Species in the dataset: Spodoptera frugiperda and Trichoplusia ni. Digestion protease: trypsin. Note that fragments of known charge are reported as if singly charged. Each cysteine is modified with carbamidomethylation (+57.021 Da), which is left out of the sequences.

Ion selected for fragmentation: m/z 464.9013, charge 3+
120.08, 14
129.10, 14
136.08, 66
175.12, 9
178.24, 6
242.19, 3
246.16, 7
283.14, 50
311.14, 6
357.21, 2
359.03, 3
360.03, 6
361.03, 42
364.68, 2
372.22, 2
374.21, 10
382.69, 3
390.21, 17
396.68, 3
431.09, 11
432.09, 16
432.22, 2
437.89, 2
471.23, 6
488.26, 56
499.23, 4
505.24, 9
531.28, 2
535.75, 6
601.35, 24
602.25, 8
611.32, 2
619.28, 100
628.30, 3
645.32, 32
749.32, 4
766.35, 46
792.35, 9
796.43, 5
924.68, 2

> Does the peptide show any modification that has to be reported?
Yes, modified as follows: deamidation on N3 and oxidation on M7.

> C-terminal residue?
R = arginine.

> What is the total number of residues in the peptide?
The peptide has 12 residues.

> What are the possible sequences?
KIN(deam)SSNM(ox)LNQAR
ID confidence: 98%

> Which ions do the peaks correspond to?
488.26 → y4
645.32 → b6
601.35 → y5
374.21 → y3
175.12 → y1
792.35 → b7
246.16 → y2
471.23 → y4-NH3
242.19 → b2
396.68 → b7++
628.30 → b6-NH3
357.21 → b3
531.28 → b5

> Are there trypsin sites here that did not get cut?
Yes: after K1 (1 in all).